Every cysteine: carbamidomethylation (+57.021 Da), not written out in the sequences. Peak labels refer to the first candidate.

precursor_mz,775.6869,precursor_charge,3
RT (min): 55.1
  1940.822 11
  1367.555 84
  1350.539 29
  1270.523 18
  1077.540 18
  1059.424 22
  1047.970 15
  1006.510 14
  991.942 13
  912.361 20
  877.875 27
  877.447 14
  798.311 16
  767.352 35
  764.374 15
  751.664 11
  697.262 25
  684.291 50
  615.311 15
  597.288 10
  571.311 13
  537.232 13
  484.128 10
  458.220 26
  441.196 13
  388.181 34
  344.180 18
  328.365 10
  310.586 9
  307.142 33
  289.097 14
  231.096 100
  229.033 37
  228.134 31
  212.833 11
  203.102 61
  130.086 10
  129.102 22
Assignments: y1-18 = 129.102 | y1-17 = 130.086 | a2 = 203.102 | internal LN = 228.134 | b2 = 231.096 | y2 = 307.142 | b3 = 344.180 | internal GSKD = 388.181 | b4-17 = 441.196 | b4 = 458.220 | y4 = 537.232 | b5 = 571.311 | y11^2 = 684.291 | y5 = 697.262 | b14^2 = 764.374 | y6 = 798.311 | y15^2 = 877.875 | y7 = 912.361 | y18^2 = 1047.970 | y8 = 1059.424 | y10 = 1270.523 | y11-17 = 1350.539 | y11 = 1367.555
Sequence: TELNIGSKDPPNFNTCTECK, 0.99
Chemical formula: C96H153N27O36S2
Precursor mass error: -1.0 ppm
Explained intensity: 75%
Backbone bonds with an ion: 12 of 19
Source protein: Protein piccolo (PCLO, Q9Y6V0)
Organism: Homo sapiens
Precursor neutral mass: 2324.039 Da
Order not fixed by the main ion series: T1-E2, G6-D9, P11-N12, T17-E18, C19-K20

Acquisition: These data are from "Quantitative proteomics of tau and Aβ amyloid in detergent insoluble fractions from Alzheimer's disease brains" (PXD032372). Organism: Homo sapiens. The sample: material: frontal cortex; clinical group: Alzheimer's disease. Digested with trypsin. Fragmentation: HCD; instrument: Orbitrap Eclipse.